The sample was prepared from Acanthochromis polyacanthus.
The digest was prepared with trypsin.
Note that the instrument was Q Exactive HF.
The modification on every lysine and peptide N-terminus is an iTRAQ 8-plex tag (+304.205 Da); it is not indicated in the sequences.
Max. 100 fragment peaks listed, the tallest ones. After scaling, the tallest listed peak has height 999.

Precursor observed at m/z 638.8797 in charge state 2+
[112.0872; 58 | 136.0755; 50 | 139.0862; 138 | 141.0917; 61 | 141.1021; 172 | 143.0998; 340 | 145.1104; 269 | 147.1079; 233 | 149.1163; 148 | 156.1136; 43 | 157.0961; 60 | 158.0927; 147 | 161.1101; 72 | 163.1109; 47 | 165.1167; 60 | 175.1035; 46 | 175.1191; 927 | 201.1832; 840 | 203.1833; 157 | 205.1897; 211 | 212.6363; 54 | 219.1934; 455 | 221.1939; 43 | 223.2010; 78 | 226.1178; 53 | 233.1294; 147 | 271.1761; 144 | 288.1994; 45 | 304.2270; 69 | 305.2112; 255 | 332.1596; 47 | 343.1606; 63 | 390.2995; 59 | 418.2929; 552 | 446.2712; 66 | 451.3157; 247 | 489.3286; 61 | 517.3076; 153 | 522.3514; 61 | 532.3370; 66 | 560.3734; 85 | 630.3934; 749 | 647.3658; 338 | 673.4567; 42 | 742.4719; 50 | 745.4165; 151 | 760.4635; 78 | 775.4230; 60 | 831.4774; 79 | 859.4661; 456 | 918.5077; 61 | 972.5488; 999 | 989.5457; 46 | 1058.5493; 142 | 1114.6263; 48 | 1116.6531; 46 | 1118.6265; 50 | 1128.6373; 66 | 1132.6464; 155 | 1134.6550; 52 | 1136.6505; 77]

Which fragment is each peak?
175.1191 y1 +R; 288.1994 y2 +I; 446.2712 y4 +SA; 517.3076 y5 +A; 630.3934 y6 +L; 745.4165 y7 +D; 859.4661 y8 +N; 418.2929 b1 +L; 532.3370 b2 +N; 647.3658 b3 +D; 760.4635 b4 +L; 831.4774 b5 +A; 918.5077 b6 +S; 989.5457 b7 +A; 158.0927 y1-NH3; 271.1761 y2-NH3; 972.5488 b7-NH3; 390.2995 a1; 343.1606 internal-NDL; 112.0872 imm R-NH3; 305.2112 cleaved tag

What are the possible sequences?
LNDLASAIR (99%)